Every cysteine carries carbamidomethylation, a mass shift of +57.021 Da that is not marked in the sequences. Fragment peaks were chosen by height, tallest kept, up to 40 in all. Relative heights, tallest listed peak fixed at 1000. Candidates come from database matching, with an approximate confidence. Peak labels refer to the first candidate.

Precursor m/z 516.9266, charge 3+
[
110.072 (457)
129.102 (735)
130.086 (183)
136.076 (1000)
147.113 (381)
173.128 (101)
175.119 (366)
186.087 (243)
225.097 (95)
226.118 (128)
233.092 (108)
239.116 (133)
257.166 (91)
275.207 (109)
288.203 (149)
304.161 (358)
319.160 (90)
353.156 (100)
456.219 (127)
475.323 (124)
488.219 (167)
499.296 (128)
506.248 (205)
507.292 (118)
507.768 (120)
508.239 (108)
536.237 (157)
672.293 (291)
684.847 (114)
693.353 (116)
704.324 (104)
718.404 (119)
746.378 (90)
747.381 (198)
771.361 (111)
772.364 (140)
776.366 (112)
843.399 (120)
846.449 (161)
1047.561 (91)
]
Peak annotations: y1 (147.11), y2 (275.21), y4 (475.32), y6 (718.40), y9 (1047.56), y12 2+ (693.35), y1-H2O (129.10), y1-NH3 (130.09), imm H (110.07), imm Y (136.08)
Suggested sequence: YNSHSLENESIKK - near certain, 99%
Formula: C66H105N19O24
Calculated monoisotopic mass: 1547.7580 Da
Precursor error: -0.0 ppm
Intensity explained: 42%
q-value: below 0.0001

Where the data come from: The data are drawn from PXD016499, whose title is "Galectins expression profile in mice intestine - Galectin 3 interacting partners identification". Biological source: Mus musculus. Conditions of this sample: strain: C57BL/6; material: jejunum enterocytes. The enzyme used for digestion was trypsin. Which fragmentation method? HCD.